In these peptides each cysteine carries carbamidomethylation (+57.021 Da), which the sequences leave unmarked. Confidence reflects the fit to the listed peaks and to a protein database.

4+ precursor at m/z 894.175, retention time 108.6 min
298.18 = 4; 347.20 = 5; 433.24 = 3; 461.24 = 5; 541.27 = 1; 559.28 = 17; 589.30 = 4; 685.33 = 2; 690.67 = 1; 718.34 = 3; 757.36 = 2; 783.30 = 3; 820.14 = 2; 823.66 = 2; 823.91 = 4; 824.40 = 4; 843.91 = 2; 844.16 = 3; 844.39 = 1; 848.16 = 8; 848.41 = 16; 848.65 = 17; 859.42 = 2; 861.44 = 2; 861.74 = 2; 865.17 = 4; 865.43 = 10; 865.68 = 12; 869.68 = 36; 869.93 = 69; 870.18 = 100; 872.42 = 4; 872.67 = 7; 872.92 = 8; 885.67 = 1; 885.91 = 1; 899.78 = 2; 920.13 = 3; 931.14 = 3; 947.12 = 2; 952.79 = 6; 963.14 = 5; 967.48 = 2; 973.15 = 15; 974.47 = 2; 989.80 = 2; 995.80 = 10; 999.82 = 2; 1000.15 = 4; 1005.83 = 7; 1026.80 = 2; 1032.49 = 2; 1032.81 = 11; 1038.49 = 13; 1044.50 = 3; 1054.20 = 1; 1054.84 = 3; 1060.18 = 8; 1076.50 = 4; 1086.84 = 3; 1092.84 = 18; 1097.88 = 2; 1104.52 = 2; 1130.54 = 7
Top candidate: SPLYQECLLAEAEGRPLREPGSSHLGS[+79.9663]PDTAR [85%]; alternatively anything else [15%]
Mods: phosphorylation on S27; Elemental formula: C148H238N45O54PS; Intensity explained: 74%; Bond coverage: 12 of 31; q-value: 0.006; Protein match: Regulator of G-protein signaling 14 (Rgs14, P97492); Position in protein: 177-208; Species: Mus musculus; Order not shown by the fragments: C7-E11, A12-E13, G14-R15, P16-L25, G26-S27, P28-D29, T30-R32
Identified fragments: 298.18 (b3) | 347.20 (y3) | 433.24 (a4) | 461.24 (b4) | 541.27 (y5-H2O) | 559.28 (y5) | 589.30 (b5) | 685.33 (y7-H3PO4) | 690.67 (y19+++) | 718.34 (b6) | 757.36 (y21+++) | 783.30 (y7) | 848.16 (y30++++) | 848.41 (y30++++ M+1) | 848.65 (y30++++ M+2) | 859.42 (b15++) | 869.68 (precursor-H3PO4++++) | 869.93 (precursor-H3PO4++++ M+1) | 870.18 (precursor-H3PO4++++ M+2) | 872.42 (y31++++) | 872.67 (y31++++ M+1) | 872.92 (y31++++ M+2) | 931.14 (b25+++) | 952.79 (y26+++) | 995.80 (y27+++) | 1038.49 (y28+++) | 1076.50 (b29+++) | 1092.84 (y29+++) | 1130.54 (y30+++)

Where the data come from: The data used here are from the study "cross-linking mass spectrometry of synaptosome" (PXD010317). Sample: Mus musculus. Conditions of this sample: run type: fraction series; strain: C57BL/6; material: hippocampus; extract: synaptosome fraction; treatment: DSSO cross-linking; fraction: SCX fraction 17. Enzymatic digestion was performed using trypsin. Instrument: LTQ Orbitrap Elite (fragmentation by CID).